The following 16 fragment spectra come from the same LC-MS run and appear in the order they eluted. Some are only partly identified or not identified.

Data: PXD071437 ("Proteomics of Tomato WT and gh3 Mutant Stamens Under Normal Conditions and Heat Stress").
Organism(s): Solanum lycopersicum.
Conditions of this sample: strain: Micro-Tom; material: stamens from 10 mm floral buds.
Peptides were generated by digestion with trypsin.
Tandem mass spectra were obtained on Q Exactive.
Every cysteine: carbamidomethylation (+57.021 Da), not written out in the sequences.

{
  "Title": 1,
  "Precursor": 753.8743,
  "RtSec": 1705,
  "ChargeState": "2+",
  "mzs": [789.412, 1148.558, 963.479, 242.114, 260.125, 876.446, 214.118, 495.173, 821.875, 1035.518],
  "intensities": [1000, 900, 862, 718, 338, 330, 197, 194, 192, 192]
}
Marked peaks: y9+ at 789.412; y10+ at 876.446; y11+ at 963.479; y13+ at 1148.558; b3+ at 260.125; b3-H2O+ at 242.114; int(VN) at 214.118
Best candidate: TGTVNASSPASAAASSK
Est. probability: 0.90
Organism: Solanum lycopersicum

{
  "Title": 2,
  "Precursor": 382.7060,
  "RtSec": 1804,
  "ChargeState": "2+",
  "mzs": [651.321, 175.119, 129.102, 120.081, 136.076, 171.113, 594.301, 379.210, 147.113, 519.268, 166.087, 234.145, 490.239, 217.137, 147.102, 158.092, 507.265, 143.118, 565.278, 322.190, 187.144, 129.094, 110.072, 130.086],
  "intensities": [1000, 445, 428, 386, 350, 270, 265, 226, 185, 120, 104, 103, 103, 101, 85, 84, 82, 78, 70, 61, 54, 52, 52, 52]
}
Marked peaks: y1+ at 175.119; y2+ at 322.190; y3+ at 379.210; y4+ at 507.265; y5+ at 594.301; y6+ at 651.321; b2+ at 171.113; y1-NH3+ at 158.092; y4-NH3+ at 490.239; a2+ at 143.118; immonium F at 120.081
Best candidate: LGSQGFR
Est. probability: 0.99
Organism: Solanum lycopersicum

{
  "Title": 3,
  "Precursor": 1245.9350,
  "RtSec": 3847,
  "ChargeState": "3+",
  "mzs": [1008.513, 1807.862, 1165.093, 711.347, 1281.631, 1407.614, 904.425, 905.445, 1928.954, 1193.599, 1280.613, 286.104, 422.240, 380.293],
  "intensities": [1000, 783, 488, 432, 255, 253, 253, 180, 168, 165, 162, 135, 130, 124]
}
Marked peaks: y7+ at 711.347; y10+ at 1008.513; y12+ at 1193.599; y13+ at 1280.613; y19+ at 1807.862; y19++ at 904.425; b12+ at 1407.614; b3-H2O+ at 286.104; int(PPVQ) at 422.240
Best candidate: SSESLYEQKPEEPPVQVPSSNAASNAPTVGSSFASR as its M+1 isotope
Est. probability: 0.60

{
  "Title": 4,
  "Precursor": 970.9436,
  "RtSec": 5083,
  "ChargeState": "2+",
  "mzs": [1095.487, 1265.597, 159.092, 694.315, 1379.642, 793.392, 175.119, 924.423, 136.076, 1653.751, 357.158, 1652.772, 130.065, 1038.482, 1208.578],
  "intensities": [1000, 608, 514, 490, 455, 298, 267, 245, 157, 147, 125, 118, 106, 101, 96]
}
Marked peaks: y1+ at 175.119; y6+ at 694.315; y7+ at 793.392; y8+ at 924.423; y9+ at 1038.482; y10+ at 1095.487; y11+ at 1208.578; y12+ at 1265.597; y13+ at 1379.642; y15+ at 1652.772; b3-H2O+ at 357.158; immonium W at 159.092
Best candidate: WTSWNGLGNMVSTEAMR as its M+1 isotope
Est. probability: 0.99
Organism: Solanum lycopersicum

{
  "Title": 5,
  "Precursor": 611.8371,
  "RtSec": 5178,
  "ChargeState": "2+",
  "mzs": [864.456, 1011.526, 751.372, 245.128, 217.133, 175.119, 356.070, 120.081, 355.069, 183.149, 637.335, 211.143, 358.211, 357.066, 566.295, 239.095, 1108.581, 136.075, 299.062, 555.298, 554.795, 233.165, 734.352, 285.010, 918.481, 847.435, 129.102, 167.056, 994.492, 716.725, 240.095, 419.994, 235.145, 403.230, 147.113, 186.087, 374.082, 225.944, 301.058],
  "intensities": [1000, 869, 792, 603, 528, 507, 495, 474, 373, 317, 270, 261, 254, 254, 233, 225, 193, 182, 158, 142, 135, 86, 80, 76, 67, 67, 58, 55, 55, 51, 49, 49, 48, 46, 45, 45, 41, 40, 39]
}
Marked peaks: y1+ at 175.119; y3+ at 403.230; y4+ at 566.295; y5+ at 637.335; y6+ at 751.372; y7+ at 864.456; y8+ at 1011.526; y9+ at 1108.581; y9++ at 554.795; b2+ at 211.143; b3+ at 358.211; y6-NH3+ at 734.352; y7-NH3+ at 847.435; y8-NH3+ at 994.492; a2+ at 183.149; int(NA) at 186.087; int(PF-CO) at 217.133; int(PF) at 245.128; immonium F at 120.081; immonium Y at 136.075; y9++ M+1 at 555.298
Best candidate: LPFLNAYLDR as its M+1 isotope
Est. probability: 0.99
Organism: Solanum lycopersicum

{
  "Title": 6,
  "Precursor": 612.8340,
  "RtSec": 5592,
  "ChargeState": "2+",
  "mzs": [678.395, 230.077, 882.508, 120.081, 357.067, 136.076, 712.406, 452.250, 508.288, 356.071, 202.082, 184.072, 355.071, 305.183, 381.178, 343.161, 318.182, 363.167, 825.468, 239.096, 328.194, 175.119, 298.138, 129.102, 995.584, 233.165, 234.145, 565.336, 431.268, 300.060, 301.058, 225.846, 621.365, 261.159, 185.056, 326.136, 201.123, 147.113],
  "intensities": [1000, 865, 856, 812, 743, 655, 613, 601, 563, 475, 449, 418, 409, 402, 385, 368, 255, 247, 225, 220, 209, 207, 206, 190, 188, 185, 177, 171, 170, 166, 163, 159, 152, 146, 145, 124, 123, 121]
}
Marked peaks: y1+ at 147.113; y2+ at 234.145; y3+ at 305.183; y4+ at 452.250; y5+ at 565.336; y6+ at 712.406; y8+ at 882.508; y9+ at 995.584; b2+ at 230.077; b3+ at 343.161; y1-H2O+ at 129.102; b3-NH3+ at 326.136; a2+ at 202.082; int(LF-CO) at 233.165; int(LF) at 261.159; int(GLF) at 318.182; int(LGLF) at 431.268; immonium F at 120.081
Best candidate: NDLGLFIFASK
Est. probability: 0.99
Organism: Solanum lycopersicum

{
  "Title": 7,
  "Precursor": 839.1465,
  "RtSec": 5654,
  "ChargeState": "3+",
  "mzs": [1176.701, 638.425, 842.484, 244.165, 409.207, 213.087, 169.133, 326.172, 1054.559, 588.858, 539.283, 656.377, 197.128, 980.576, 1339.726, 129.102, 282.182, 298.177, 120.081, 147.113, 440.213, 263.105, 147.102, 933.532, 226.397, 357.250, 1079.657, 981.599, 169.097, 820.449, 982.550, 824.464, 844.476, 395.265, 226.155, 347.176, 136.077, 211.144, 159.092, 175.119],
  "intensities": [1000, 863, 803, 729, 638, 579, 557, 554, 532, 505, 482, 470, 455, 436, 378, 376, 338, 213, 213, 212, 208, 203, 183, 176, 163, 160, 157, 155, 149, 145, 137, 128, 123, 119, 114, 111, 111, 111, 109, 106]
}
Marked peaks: y1+ at 147.113; y2+ at 244.165; y3+ at 357.250; y6+ at 638.425; y9+ at 980.576; y10+ at 1079.657; y11+ at 1176.701; y11++ at 588.858; b3+ at 347.176; b6+ at 656.377; b8+ at 842.484; b10+ at 1054.559; b13+ at 1339.726; y1-H2O+ at 129.102; y2-H2O+ at 226.155; b8-H2O+ at 824.464; int(AP) at 169.097; int(VP-CO) at 169.133; int(VP) at 197.128; int(PI) at 211.144; int(PD) at 213.087; int(PAI) at 282.182; int(SPI) at 298.177; int(PDI) at 326.172; int(PAIL) at 395.265; int(PVEN) at 440.213; int(PVENV) at 539.283
Best candidate: KMSPIVSVPDITAPVENVPAILPK
Est. probability: 0.90
Organism: Solanum lycopersicum

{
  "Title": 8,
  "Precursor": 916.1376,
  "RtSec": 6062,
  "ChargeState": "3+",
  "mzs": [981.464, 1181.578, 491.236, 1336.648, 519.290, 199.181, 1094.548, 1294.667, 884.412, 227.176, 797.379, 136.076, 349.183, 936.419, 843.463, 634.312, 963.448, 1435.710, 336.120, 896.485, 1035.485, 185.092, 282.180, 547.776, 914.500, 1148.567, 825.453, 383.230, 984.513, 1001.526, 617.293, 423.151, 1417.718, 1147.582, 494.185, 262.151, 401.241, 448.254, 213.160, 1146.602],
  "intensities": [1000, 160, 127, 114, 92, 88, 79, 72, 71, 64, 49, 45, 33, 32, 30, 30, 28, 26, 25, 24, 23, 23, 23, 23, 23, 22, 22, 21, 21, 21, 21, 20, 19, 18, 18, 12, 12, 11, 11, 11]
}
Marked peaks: y2+ at 262.151; y3+ at 349.183; y4+ at 448.254; y5+ at 519.290; y6+ at 634.312; y7+ at 797.379; y8+ at 884.412; y9+ at 981.464; y9++ at 491.236; y10+ at 1094.548; y10++ at 547.776; y11+ at 1181.578; y12+ at 1294.667; b2+ at 227.176; b4+ at 401.241; y6-NH3+ at 617.293; y9-H2O+ at 963.448; b4-H2O+ at 383.230; a2+ at 199.181; int(SP) at 185.092; int(VL) at 213.160; int(YGD) at 336.120; int(SYGD) at 423.151; immonium Y at 136.076
Best candidate: LISSPLTM[Oxidation]ASYGDVLSLPSYDAVSSR as its M+1 isotope
Est. probability: 0.90
Organism: Solanum lycopersicum

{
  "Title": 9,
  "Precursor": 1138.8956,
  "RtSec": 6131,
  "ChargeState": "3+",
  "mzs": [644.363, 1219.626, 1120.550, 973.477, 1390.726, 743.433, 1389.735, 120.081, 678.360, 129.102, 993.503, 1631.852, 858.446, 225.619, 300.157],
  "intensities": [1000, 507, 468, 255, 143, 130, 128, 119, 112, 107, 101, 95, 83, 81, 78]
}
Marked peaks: y6+ at 644.363; y7+ at 743.433; y8+ at 858.446; y9+ at 973.477; y10+ at 1120.550; y11+ at 1219.626; y13+ at 1389.735; y15+ at 1631.852; b6+ at 678.360; y1-H2O+ at 129.102; int(LEG) at 300.157; immonium F at 120.081
Best candidate: ELQGHIWQTGFQNNELEGLVFDDVPSALEK as its M+1 isotope
Est. probability: 0.85
Organism: Solanum lycopersicum

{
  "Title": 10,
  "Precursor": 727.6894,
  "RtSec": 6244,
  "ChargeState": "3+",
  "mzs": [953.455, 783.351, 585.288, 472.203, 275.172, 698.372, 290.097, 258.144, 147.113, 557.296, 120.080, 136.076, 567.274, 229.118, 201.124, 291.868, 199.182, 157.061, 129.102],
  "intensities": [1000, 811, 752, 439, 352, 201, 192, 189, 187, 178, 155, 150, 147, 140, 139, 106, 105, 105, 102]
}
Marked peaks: y1+ at 147.113; y2+ at 275.172; y4+ at 567.274; y6+ at 783.351; y8+ at 953.455; b5+ at 472.203; b6+ at 585.288; b7+ at 698.372; y1-H2O+ at 129.102; y2-NH3+ at 258.144; a6+ at 557.296; int(IS) at 201.124; int(VE) at 229.118; int(SSD) at 290.097; immonium Y at 136.076
Best candidate: N[Deamidated]GVEALISSDLQGLSEYEQK
Est. probability: 0.85
Organism: Solanum lycopersicum

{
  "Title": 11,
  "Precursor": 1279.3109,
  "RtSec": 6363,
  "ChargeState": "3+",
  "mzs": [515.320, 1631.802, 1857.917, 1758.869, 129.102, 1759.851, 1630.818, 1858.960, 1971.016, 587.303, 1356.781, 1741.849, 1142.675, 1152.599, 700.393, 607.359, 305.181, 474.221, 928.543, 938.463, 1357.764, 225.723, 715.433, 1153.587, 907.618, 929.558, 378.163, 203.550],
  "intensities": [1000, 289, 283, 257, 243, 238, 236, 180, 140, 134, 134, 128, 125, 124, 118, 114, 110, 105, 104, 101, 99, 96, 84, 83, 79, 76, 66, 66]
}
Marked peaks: y3+ at 305.181; y5+ at 515.320; y7+ at 715.433; y9+ at 928.543; y11+ at 1142.675; y13+ at 1356.781; y1-H2O+ at 129.102
Best candidate: LKPNQFN[Deamidated]GLDMENYTWGQTLQDVTINVTVPLGTK
Est. probability: 0.40
Alternatives: LKPN[Deamidated]QFNGLDMENYTWGQTLQDVTINVTVPLGTK (0.05); LKPNQFNGLDMEN[Deamidated]YTWGQTLQDVTINVTVPLGTK (0.05)

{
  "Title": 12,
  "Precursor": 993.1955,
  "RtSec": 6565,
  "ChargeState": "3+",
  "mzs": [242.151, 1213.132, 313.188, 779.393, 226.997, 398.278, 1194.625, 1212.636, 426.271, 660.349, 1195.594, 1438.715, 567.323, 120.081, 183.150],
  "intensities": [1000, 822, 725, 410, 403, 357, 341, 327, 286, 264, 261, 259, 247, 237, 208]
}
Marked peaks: y5+ at 567.323; y7+ at 779.393; y13+ at 1438.715; y23++ at 1212.636; b3+ at 242.151; b4+ at 313.188; b5+ at 426.271; a5+ at 398.278; immonium F at 120.081; y23++ M+1 at 1213.132
Best candidate: AGLALQPIATALFANSPFTEGKPN[Deamidated]GYLSK
Est. probability: 0.85
Organism: Solanum lycopersicum

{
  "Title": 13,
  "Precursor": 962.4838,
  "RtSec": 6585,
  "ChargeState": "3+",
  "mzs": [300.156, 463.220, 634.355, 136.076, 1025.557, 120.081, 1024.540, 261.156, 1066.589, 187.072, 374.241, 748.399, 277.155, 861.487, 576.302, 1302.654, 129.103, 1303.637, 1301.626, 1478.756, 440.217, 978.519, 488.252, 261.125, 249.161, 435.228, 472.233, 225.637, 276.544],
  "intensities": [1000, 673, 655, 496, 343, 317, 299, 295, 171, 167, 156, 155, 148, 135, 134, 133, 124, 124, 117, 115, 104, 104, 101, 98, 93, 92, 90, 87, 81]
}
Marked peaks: y2+ at 261.156; y3+ at 374.241; y5+ at 634.355; y6+ at 748.399; y7+ at 861.487; y8+ at 1024.540; b2+ at 187.072; b3+ at 300.156; b4+ at 463.220; b5+ at 576.302; y1-H2O+ at 129.103; int(LY-CO) at 249.161; int(PY) at 261.125; int(LY) at 277.155; int(YYI) at 440.217; int(YINP) at 488.252; immonium F at 120.081; immonium Y at 136.076
Best candidate: DALYIISAGSSDFLQNYYINPYLNK as its M+3 isotope
Est. probability: 0.80
Alternatives: DALYIISAGSSDFLQN[Deamidated]YYINPYLNK as its M+2 isotope (0.10)
Organism: Solanum lycopersicum

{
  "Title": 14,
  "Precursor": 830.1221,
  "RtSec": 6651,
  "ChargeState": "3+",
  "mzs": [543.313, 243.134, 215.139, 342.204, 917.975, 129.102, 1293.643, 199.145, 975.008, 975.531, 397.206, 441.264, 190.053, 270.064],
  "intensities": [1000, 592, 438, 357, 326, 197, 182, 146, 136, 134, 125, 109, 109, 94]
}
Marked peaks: y5+ at 543.313; y17++ at 917.975; b2+ at 243.134; b3+ at 342.204; y1-H2O+ at 129.102; a2+ at 215.139; int(VV) at 199.145; int(PGIE) at 397.206
Best candidate: ELVVVLPDCLADHIGSLIPGIEK as its M+1 isotope
Est. probability: 0.60

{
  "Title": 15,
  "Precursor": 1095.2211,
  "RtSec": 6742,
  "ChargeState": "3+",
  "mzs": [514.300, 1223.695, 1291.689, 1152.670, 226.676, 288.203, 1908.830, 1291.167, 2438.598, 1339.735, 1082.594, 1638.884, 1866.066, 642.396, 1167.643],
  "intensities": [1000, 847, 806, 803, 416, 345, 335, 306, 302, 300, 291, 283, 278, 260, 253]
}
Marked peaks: y2+ at 288.203; y4+ at 514.300; y5+ at 642.396; y10+ at 1152.670; y11+ at 1223.695; y19++ at 1082.594; y21++ at 1167.643; y23++ at 1291.167
Best candidate: N[Deamidated]GVSCALSCGLWLNLADLDAPTQALKPELR
Est. probability: 0.85
Alternatives: NGVSCALSCGLWLNLADLDAPTQALKPELR as its M+1 isotope (0.05)
Organism: Solanum lycopersicum

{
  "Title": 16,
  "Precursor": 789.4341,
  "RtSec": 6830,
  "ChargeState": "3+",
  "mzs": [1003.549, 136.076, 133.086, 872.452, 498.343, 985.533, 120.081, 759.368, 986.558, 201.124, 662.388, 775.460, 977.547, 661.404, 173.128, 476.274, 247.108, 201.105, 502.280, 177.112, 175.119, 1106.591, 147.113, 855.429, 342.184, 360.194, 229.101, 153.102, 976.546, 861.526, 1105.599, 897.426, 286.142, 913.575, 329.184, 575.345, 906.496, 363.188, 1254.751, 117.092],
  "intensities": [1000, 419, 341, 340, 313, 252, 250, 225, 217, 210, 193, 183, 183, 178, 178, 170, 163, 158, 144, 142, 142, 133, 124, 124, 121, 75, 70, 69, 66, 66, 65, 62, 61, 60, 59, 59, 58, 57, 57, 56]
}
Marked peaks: y1+ at 147.113; y3+ at 363.188; y4+ at 476.274; y5+ at 575.345; y7+ at 775.460; y8+ at 906.496; y9+ at 1003.549; y9++ at 502.280; b7+ at 759.368; b8+ at 872.452; b9+ at 985.533; b8-NH3+ at 855.429; int(LS-CO) at 173.128; int(PM-CO) at 201.105; int(LS) at 201.124; int(PM) at 229.101; int(LPM) at 342.184; immonium F at 120.081; immonium Y at 136.076
Best candidate: SPLAFNEIIYTLPMLSVLTDK as its M+1 isotope
Est. probability: 0.90
Organism: Solanum lycopersicum